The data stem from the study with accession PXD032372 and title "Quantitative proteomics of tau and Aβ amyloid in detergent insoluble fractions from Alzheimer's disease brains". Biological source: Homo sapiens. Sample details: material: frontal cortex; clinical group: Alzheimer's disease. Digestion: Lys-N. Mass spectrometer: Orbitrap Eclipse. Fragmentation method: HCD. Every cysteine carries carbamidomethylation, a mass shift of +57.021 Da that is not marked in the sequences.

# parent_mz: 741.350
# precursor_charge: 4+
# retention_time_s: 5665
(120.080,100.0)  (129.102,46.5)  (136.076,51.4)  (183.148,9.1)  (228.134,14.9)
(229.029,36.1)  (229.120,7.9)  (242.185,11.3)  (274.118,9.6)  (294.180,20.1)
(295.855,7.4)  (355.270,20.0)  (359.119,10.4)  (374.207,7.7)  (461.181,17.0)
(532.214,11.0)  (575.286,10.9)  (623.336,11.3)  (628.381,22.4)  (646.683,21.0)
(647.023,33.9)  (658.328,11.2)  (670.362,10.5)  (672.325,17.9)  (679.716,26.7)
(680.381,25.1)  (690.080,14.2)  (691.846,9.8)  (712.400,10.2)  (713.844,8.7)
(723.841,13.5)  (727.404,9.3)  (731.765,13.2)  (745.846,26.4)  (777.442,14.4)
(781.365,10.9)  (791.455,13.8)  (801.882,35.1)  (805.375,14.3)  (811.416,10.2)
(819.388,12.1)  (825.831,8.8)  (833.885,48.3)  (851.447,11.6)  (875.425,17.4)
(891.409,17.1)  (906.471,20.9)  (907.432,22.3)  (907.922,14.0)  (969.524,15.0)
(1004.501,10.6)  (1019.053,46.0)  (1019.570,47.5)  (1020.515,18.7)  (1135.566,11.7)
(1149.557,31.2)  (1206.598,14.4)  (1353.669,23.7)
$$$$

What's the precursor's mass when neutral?
2961.371 Da, which is the difference m/z − 1.00728 multiplied by 4.

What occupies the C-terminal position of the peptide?
Serine (S).

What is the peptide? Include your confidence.
* KLISWYDNEFGYSNRVVDLMAHM(+15.99)AS | 98%

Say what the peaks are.
120.080	Imm-F
136.076	Imm-Y
242.185	b2
355.270	b3
359.119	internal-DNE
461.181	y4
532.214	y5
575.286	b9++
628.381	b5
658.328	b16+++
691.846	y13-CH4SO++
723.841	y13++
791.455	b6
801.882	y15-CH4SO++
805.375	y14++
833.885	y15++
875.425	y16-CH4SO++
906.471	b7
907.432	y16++
1020.515	b8
1149.557	b9

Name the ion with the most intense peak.
It is Imm-F at m/z 120.080: the immonium ion of phenylalanine.